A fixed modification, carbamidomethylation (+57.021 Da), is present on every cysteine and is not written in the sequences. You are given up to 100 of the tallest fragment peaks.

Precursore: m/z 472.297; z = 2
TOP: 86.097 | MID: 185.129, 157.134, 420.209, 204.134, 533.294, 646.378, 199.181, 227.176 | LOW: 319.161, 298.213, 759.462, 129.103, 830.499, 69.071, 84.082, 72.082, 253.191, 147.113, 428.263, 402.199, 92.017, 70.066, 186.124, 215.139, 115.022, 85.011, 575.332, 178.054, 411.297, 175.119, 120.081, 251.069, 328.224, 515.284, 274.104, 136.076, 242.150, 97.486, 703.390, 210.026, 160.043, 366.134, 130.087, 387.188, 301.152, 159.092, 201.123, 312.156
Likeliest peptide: IAILITDGK (possible); alternatively IAIIITDGK (possible)
Measured neutral mass: 942.579 Da
Assigned peaks, taking the likeliest candidate: y_1 = 147.113; y_2 = 204.134; y_3 = 319.161; y_4 = 420.209; y_5 = 533.294; y_6 = 646.378; y_7 = 759.462; y_8 = 830.499; b_2 = 185.129; b_3 = 298.213; b_4 = 411.297; y_1-H2O = 129.103; y_1-NH3 = 130.087; y_2-H2O = 186.124; y_3-H2O = 301.152; y_4-H2O = 402.199; y_5-H2O = 515.284; a_2 = 157.134; internal IL-CO = 199.181; internal IT = 215.139; internal IL = 227.176; internal TDG = 274.104; internal LIT = 328.224; internal ITDG = 387.188; imm K-NH3 = 84.082; imm L/I = 86.097

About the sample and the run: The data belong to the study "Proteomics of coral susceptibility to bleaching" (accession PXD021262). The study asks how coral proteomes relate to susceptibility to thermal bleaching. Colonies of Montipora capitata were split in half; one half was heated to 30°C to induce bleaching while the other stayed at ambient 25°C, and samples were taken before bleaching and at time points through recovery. Experimental condition: organism: Montipora capitata; material: coral tissue and skeletal matrix. Digestion of the proteins employed trypsin. These are HCD spectra acquired on Q Exactive.